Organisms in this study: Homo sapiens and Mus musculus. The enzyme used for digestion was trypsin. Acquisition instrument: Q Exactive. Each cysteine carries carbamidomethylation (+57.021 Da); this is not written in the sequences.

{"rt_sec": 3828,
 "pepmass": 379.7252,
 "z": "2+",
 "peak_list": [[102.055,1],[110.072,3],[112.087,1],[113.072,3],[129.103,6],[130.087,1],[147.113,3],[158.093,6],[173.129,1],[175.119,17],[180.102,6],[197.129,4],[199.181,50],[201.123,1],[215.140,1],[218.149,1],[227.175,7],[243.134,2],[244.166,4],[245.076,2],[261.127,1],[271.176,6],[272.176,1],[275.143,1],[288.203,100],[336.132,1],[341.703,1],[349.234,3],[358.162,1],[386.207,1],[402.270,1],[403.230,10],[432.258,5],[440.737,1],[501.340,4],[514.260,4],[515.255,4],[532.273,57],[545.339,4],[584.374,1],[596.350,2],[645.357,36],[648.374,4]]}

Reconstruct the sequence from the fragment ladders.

The precursor ion (m/z 379.7252, charge 2+) has a neutral mass of 757.436 Da.

We read the y series from the C-terminus, starting from water plus a proton (19.018):
y1 147.113: +128.095 = K
y2 218.149: +71.036 = A
y4 403.230: +185.081 = a gap (could be A + N, or G + Q, in either order)
y5 532.273: +129.043 = E
y6 645.357: +113.084 = L/I
From the last y ion up to MH+: 113.09 = L/I

Reading, N- to C-terminus: LLE<185.081>AK (unresolved stretches are given as masses). L stands for leucine or isoleucine, which have the same mass.

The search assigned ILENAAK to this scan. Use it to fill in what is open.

185.081 = NA (calculated 185.080)
Calculated mass 757.433 Da; observed 757.436 Da.

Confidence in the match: near certain, 98%
What each peak is: 102.055 (Imm-E); 129.103 (y1-H2O); 130.087 (y1-NH3); 147.113 (y1); 199.181 (a2); 201.123 (y2-NH3); 215.140 (int. LE-CO); 218.149 (y2); 227.175 (b2); 243.134 (int. LE); 271.176 (y3-H2O); 386.207 (y4-NH3); 403.230 (y4); 514.260 (y5-H2O); 532.273 (y5); 645.357 (y6)